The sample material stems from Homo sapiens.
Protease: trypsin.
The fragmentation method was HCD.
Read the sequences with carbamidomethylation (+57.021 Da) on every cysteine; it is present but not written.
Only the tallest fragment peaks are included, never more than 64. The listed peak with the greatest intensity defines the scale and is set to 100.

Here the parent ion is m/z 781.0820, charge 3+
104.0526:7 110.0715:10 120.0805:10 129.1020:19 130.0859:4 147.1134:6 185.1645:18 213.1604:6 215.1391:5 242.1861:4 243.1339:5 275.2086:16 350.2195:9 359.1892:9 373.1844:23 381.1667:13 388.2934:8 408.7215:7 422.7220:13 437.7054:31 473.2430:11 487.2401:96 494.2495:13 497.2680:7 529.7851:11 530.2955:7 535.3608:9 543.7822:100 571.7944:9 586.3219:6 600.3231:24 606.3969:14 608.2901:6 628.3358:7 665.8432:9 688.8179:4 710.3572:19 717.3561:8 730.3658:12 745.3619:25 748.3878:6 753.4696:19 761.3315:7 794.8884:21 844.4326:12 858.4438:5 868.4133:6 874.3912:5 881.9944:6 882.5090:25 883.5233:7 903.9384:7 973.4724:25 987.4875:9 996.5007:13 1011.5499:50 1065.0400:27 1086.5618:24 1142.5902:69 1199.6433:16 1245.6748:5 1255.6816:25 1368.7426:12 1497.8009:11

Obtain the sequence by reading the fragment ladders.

The uncharged mass of the precursor at m/z 781.0820 (3+) is 2340.224 Da.

Beginning at water plus a proton (19.018), read the y ions from the C-terminus:
y1 147.1134: +128.0956 = K
y2 275.2086: +128.0952 = K
y3 388.2934: +113.0848 = L/I
y4 535.3608: +147.0674 = F
y5 606.3969: +71.0361 = A
y6 753.4696: +147.0727 = F
y7 882.5090: +129.0394 = E
y8 1011.5499: +129.0409 = E
y9 1142.5902: +131.0403 = M
y10 1255.6816: +113.0914 = L/I
y12 1497.8009: +242.1193 = tentatively E + L/I, or K + N, or N + Q, order unknown
From: last y ion; to: whole peptide (MH+); difference: 843.43 = a gap that this step does not resolve

b ions read from the N-terminal end; the starting point is a proton (1.007):
b2 213.1604: +212.1531 = tentatively L/I + V, order unknown
b3 350.2195: +137.0591 = H
b ion 745.3619: +395.1424 = a gap that this step does not resolve
b ion 844.4326: +99.0707 = V
b ion 973.4724: +129.0398 = E
b ion 1086.5618: +113.0894 = L/I
b ion 1199.6433: +113.0815 = L/I

So far the sequence reads {212.1531}H{395.1424}VELLMEEFAFLKK, with masses in place of the unread parts. Read L as L or I.

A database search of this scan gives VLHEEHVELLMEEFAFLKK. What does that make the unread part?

212.1531 Da is VL, whose residues add up to 212.152.
395.1424 Da is EEH, whose residues add up to 395.144.
Whole peptide: calculated 2340.219 Da, measured 2340.224.

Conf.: 99%
Fragment matches: {"b9^2": 543.7822, "b8^2": 487.2401, "y9": 1142.5902, "y8": 1011.5499, "y17^2": 1065.0400, "y10": 1255.6816, "y7": 882.5090, "b8": 973.4724, "b6": 745.3619, "b10^2": 600.3231, "b9": 1086.5618, "b6^2": 373.1844, "b13^2": 794.8884, "y1-H2O": 129.1020, "y17^3": 710.3572, "y6": 753.4696, "a2": 185.1645, "b10": 1199.6433, "y2": 275.2086, "y5": 606.3969, "y16^2": 996.5007, "b7^2": 422.7220, "b7": 844.4326, "y11": 1368.7426, "b12^2": 730.3658, "y12": 1497.8009, "imm(F)": 120.0805, "imm(H)": 110.0715, "y9^2": 571.7944, "y4": 535.3608, "b3": 350.2195, "b11^2": 665.8432, "y3": 388.2934, "imm(M)": 104.0526, "y10^2": 628.3358, "b15^2": 903.9384, "y8-H2O^2": 497.2680, "y1": 147.1134, "b14^2": 868.4133, "b2": 213.1604, "int(EL-CO)": 215.1391, "int(EL)": 243.1339, "y1-NH3": 130.0859, "int(LK)": 242.1861}